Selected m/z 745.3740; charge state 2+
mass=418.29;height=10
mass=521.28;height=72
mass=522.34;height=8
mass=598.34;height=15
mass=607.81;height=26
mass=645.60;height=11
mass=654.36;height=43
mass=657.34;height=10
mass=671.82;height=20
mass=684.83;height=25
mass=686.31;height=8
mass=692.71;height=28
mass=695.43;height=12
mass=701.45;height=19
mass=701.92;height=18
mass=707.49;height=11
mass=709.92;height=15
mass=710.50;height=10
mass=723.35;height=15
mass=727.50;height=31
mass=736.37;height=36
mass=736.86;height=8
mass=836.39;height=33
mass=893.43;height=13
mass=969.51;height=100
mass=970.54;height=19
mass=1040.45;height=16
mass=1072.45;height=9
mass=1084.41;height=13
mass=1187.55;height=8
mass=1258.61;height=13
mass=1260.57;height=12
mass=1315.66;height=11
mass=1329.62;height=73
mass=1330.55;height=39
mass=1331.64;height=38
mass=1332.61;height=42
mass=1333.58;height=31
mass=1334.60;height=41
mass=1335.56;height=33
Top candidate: (+304.21)-TDWEGFFAGR
Assignment confidence: firm
Not ruled out: -
Molecular formula: C63[13C]7H97N15[15N]2O19
Intensity explained: 40%
Bonds covered: 9 of 9
Organism: Streptomyces formicae
Precursor neutral mass: 1488.733 Da
Order not shown by the fragments: none
Annotation: 969.51 y8, 521.28 b2, 654.36 y6, 736.37 prec-H2O(2+), 836.39 b4, 970.54 y8 isotope, 1040.45 b6, 1084.41 y9, 893.43 b5, 1258.61 b8, 707.49 b3, 1315.66 b9, 1187.55 b7, 522.34 b2 isotope

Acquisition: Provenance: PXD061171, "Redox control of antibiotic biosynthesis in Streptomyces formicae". Sampled organism(s): Streptomyces formicae. Recorded for this sample: material: whole-cell biomass; medium: SFM agar; time: 5 days growth. Proteolysis: trypsin. Fragment spectra were generated by CID and measured on Orbitrap Eclipse. The fragment scans are low resolution (about ±0.5 m/z).